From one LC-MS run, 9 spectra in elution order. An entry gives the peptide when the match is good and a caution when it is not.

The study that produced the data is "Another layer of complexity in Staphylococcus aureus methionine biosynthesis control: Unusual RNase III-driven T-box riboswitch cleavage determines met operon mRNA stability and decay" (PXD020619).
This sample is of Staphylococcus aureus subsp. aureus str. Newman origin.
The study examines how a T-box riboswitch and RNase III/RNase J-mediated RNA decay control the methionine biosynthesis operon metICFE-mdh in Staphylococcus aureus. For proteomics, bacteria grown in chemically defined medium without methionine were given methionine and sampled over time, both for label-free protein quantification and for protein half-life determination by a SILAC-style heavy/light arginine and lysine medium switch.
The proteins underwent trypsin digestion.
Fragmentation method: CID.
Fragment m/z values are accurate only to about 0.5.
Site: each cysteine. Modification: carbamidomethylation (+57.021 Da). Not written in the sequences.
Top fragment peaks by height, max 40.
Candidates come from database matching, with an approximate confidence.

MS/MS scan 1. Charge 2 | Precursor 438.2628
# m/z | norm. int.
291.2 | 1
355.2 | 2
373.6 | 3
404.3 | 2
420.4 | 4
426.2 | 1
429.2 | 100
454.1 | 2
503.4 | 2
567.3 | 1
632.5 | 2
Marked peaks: 291.2: y2, 404.3: y3, 373.6: y6 2+, 355.2: b3-H2O, 454.1: b4-H2O, 567.3: b5-H2O, 429.2: parent-H2O 2+
Suggested sequence: ENEVIK[+8.0142]K[+8.0142] - 90%
Mods: a heavy SILAC label on K6 and a heavy SILAC label on K7; Formula: C25[13C]12H66N6[15N]4O13; Calculated monoisotopic mass: 874.5095 Da; Error: +1.8 ppm; Intensity explained: 93%; Order not fixed by the main ion series: N2-V4

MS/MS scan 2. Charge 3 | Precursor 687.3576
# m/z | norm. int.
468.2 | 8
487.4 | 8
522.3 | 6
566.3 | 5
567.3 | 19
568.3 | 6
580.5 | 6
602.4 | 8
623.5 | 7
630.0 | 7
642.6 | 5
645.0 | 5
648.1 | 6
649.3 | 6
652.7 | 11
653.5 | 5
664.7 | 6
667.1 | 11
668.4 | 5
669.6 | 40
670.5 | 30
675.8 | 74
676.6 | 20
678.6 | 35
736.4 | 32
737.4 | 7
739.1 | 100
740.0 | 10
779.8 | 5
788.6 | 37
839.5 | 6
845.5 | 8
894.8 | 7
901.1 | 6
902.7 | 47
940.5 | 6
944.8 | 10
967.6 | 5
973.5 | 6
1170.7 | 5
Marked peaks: 736.4: y6, 973.5: y8, 652.7: y11 2+, 739.1: y13 2+, 788.6: y14 2+, 845.5: y15 2+, 902.7: y16 2+, 468.2: b4-NH3, 566.3: b5-H2O, 567.3: b5-NH3, 668.4: b6-NH3, 839.5: b8-H2O, 940.5: b9-H2O, 602.4: y10 2+ or y16 3+, 944.8: b17-H2O 2+ or b17-NH3 2+, 568.3: b5-NH3 13C, 737.4: y6 13C
Suggested sequence: QQNNVTATTETK[+8.0142]PQNIEK[+8.0142] - 90%
Mods: a heavy SILAC label on K12 and a heavy SILAC label on K18; Formula: C72[13C]12H142N22[15N]4O33; Calculated monoisotopic mass: 2059.0517 Da; Error: -0.3 ppm; Intensity explained: 50%; Order not fixed by the main ion series: T6-A7, T8-E10, T11-K12, P13-K18

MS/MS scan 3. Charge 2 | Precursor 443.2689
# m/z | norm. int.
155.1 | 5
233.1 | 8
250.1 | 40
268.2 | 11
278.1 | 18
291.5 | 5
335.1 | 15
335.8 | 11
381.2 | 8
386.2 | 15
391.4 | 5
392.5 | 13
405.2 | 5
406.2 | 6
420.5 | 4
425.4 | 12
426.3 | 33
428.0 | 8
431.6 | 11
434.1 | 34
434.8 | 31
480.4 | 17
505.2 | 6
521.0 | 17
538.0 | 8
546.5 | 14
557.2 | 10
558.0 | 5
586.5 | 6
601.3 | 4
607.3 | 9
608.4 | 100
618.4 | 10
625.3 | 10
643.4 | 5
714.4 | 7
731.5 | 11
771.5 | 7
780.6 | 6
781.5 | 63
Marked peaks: 155.1: y1, 268.2: y2, 381.2: y3, 480.4: y4, 608.4: y5, 771.5: y6, 386.2: y6 2+, 278.1: b2, 406.2: b3, 505.2: b4, 618.4: b5, 731.5: b6, 601.3: b5-NH3, 714.4: b6-NH3, 250.1: a2, 434.1: parent-H2O 2+
Suggested sequence: NYQVILK[+8.0142] - 98%
Mods: a heavy SILAC label on K7; Formula: C35[13C]6H68N8[15N]2O11; Calculated monoisotopic mass: 884.5211 Da; Error: +2.4 ppm; Intensity explained: 49%; Order not fixed by the main ion series: none

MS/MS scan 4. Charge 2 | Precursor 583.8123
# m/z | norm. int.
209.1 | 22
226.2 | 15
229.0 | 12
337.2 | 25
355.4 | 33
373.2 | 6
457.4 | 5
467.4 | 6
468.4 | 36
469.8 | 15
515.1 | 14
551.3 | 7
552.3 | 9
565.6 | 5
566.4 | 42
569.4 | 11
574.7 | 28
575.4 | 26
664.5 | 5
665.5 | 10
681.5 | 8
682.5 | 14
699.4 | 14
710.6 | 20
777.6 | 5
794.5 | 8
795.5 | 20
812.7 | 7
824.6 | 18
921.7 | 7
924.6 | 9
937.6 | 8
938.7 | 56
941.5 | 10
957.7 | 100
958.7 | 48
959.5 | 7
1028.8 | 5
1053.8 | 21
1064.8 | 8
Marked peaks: 226.2: y2, 355.4: y3, 468.4: y4, 710.6: y6, 824.6: y7, 938.7: y8, 469.8: y8 2+, 1053.8: y9, 229.0: b2, 457.4: b4, 699.4: b6, 812.7: b7, 941.5: b8, 209.1: y2-NH3, 337.2: y3-H2O, 921.7: y8-NH3, 569.4: b5-NH3, 681.5: b6-H2O, 682.5: b6-NH3, 794.5: b7-H2O, 795.5: b7-NH3, 924.6: b8-NH3, 574.7: parent-H2O 2+
Suggested sequence: LDNNEIIEAK[+8.0142] - 99%
Mods: a heavy SILAC label on K10; Formula: C43[13C]6H83N11[15N]2O19; Calculated monoisotopic mass: 1165.6070 Da; Error: +2.6 ppm; Intensity explained: 57%; Order not fixed by the main ion series: E5-I6, A9-K10

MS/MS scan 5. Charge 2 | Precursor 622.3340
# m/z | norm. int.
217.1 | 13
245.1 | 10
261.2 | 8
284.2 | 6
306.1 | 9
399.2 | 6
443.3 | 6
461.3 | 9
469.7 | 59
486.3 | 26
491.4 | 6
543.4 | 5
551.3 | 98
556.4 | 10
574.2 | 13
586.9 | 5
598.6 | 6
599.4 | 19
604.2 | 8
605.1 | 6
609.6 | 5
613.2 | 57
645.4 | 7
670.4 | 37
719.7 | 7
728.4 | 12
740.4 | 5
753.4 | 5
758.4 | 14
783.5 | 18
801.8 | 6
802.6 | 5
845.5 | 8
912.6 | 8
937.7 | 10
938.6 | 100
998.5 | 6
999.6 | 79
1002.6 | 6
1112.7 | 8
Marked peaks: 543.4: y5, 728.4: y7, 938.6: y9, 469.7: y9 2+, 551.3: y10 2+, 586.9: y11 2+, 306.1: b3, 1002.6: b10, 613.2: parent-H2O 2+
Suggested sequence: AAYPINAMGISK[+8.0142] - 95%
Mods: a heavy SILAC label on K12; Formula: C49[13C]6H90N12[15N]2O16S; Calculated monoisotopic mass: 1242.6522 Da; Error: +1.0 ppm; Intensity explained: 48%; Order not fixed by the main ion series: P4-I5, N6-A7, M8-I10, S11-K12

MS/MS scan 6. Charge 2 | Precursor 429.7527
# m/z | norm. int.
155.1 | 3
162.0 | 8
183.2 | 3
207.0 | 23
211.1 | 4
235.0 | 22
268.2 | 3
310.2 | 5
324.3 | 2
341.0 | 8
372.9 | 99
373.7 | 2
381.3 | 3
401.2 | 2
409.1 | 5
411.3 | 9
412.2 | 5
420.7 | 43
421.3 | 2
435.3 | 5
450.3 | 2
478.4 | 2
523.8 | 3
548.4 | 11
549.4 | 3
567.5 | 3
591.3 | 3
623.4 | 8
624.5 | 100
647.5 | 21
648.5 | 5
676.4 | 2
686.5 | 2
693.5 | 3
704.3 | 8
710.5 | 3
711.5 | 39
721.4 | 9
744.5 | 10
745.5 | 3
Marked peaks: 155.1: y1, 268.2: y2, 381.3: y3, 624.5: y5, 711.5: y6, 235.0: b2, 591.3: b5, 704.3: b6, 693.5: y6-H2O, 686.5: b6-H2O, 207.0: a2, 420.7: parent-H2O 2+
Suggested sequence: FSGWLLK[+8.0142] - 99%
Mods: a heavy SILAC label on K7; Formula: C37[13C]6H63N7[15N]2O9; Calculated monoisotopic mass: 857.4891 Da; Error: +2.1 ppm; Intensity explained: 51%; Order not fixed by the main ion series: G3-W4

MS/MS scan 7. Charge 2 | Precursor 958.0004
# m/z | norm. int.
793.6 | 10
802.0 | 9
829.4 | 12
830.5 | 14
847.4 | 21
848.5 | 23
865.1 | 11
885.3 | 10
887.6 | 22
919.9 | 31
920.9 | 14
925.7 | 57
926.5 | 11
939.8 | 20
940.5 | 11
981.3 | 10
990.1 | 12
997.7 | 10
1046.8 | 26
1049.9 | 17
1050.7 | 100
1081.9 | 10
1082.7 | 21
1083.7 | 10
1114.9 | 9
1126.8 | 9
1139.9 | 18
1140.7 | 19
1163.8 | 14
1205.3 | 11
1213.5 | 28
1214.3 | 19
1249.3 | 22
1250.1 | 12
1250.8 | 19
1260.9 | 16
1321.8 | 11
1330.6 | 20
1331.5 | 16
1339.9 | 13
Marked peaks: 1050.7: y9, 1163.8: y10, 1250.8: y11, 1321.8: y12, 847.4: b9-H2O
Suggested sequence: YGNTSAASIPLSIDQELK[+8.0142] - 60%

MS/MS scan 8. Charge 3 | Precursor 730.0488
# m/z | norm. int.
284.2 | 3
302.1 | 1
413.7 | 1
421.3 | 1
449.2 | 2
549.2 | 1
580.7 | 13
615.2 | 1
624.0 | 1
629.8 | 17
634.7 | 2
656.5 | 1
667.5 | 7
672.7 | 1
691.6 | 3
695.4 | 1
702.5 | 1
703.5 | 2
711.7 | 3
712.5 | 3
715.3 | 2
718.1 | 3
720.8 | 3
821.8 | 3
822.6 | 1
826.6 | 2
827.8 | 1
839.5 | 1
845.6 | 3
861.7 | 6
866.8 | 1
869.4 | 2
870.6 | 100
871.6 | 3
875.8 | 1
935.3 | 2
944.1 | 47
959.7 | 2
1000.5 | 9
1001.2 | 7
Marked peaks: 691.6: y12 2+, 821.8: y14 2+, 870.6: y15 2+, 580.7: y15 3+, 944.1: y16 2+, 629.8: y16 3+, 1000.5: y17 2+, 667.5: y17 3+, 449.2: b4, 284.2: b3-H2O
Suggested sequence: STIFPNFIGHTFAVYDGR[+10.0083]K[+8.0142] - 90%
Mods: a heavy SILAC label on R18 and a heavy SILAC label on K19; Formula: C90[13C]12H148N20[15N]6O27; Calculated monoisotopic mass: 2187.1232 Da; Error: +0.6 ppm; Intensity explained: 76%; Order not fixed by the main ion series: S1-T2, N6-F7, I8-K19

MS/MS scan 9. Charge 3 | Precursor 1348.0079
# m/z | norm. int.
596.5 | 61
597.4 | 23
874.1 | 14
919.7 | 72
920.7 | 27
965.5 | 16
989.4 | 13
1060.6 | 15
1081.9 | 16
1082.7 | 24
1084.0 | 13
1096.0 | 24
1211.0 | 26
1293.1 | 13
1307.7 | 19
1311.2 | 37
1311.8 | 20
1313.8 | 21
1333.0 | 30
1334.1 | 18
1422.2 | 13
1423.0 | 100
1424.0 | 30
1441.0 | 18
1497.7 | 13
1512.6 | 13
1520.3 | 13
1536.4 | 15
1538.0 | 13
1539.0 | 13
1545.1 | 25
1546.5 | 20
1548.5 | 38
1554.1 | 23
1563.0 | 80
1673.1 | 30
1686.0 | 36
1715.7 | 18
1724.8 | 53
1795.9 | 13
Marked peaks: 596.5: y5, 919.7: y8, 1082.7: y9, 1211.0: y10, 1423.0: y12, 1538.0: y13, 1441.0: y26 2+, 1497.7: y27 2+, 1539.0: y28-H2O 2+, 597.4: y5 13C, 920.7: y8 13C, 1424.0: y12 13C
Suggested sequence: LSTNEQFQTLITSGHSEFNLSGLDPDQYPLLPQVSR[+10.0083] - 90%
Mods: a heavy SILAC label on R36; Formula: C172[13C]6H275N43[15N]4O60; Calculated monoisotopic mass: 4040.9995 Da; Error: +0.6 ppm; Intensity explained: 39%; Order not fixed by the main ion series: L1-T9, I11-L23, P25-D26, P29-L31, P32-R36